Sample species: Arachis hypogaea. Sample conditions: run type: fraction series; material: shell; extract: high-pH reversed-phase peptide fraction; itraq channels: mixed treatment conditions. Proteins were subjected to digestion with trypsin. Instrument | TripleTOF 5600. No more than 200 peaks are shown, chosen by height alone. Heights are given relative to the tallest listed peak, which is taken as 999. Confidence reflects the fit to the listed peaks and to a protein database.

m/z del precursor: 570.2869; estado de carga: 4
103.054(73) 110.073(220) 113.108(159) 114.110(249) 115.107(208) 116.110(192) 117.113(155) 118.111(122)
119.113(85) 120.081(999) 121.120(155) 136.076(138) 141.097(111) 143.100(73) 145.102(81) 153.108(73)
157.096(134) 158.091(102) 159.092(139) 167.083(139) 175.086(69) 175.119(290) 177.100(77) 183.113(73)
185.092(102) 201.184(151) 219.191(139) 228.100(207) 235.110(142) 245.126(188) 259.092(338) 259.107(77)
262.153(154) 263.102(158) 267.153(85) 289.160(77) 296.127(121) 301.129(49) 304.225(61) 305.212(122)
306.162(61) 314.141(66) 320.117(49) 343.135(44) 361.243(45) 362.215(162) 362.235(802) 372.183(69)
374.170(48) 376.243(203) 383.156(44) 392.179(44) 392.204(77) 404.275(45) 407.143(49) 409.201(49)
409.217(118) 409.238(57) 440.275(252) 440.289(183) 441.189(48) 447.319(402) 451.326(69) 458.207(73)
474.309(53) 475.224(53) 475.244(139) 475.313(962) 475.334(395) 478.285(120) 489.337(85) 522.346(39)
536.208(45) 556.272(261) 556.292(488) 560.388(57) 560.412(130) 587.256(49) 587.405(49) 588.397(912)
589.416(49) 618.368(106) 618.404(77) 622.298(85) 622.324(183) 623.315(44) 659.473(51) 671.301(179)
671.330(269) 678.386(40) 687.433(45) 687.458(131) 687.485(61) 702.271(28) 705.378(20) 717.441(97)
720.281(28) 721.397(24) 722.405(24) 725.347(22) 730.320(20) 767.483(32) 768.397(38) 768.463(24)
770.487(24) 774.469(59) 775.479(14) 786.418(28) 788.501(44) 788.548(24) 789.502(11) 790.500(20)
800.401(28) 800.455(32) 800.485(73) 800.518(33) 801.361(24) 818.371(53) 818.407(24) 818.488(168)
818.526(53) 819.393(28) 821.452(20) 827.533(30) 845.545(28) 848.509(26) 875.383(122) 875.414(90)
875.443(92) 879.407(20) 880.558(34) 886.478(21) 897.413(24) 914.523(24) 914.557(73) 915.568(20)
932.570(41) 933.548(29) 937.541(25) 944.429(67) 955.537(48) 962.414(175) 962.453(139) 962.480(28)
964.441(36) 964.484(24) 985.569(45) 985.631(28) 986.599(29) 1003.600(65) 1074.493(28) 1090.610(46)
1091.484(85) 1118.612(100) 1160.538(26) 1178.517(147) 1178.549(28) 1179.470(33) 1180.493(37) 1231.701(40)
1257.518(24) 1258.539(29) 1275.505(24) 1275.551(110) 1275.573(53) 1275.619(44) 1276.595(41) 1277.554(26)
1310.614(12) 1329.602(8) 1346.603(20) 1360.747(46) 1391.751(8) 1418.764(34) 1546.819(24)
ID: (itraq8)-GLIVTGSAPSESGFDFFSR (99%)
Theoretical neutral mass: 2277.1584 Da
Error: -17.5 ppm
Cleavages seen: 18 of 18
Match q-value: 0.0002
Fragment ions: 113.11 = reporter, 114.11 = reporter, 115.11 = reporter, 116.11 = reporter, 117.11 = reporter, 118.11 = reporter, 119.11 = reporter, 121.12 = reporter, 157.10 = int. PS-CO, 158.09 = y1-NH3, 167.08 = int. PS-H2O, 175.12 = y1, 185.09 = int. PS, 235.11 = int. FS, 245.13 = y2-NH3, 262.15 = y2, 263.10 = int. FD, 305.21 = whole tag, 362.24 = b1, 392.20 = y3-NH3, 409.22 = y3, 447.32 = a2, 475.31 = b2, 556.29 = y4, 560.41 = a3, 588.40 = b3, 659.47 = a4, 671.30 = y5, 687.46 = b4, 770.49 = b5-H2O, 788.50 = b5, 789.50 = b5 iso1, 800.40 = y6-H2O, 801.36 = y6-NH3, 818.37 = y6, 827.53 = b6-H2O, 845.55 = b6, 875.41 = y7, 914.56 = b7-H2O, 915.57 = b7-H2O iso1, 932.57 = b7, 944.43 = y8-H2O, 962.45 = y8, 985.57 = b8-H2O, 1003.60 = b8, 1074.49 = y9-NH3, 1091.48 = y9, 1160.54 = y10-H2O, 1178.52 = y10, 1257.52 = y11-H2O, 1258.54 = y11-NH3, 1275.57 = y11, 1276.60 = y11 iso1, 1329.60 = y12-NH3, 1346.60 = y12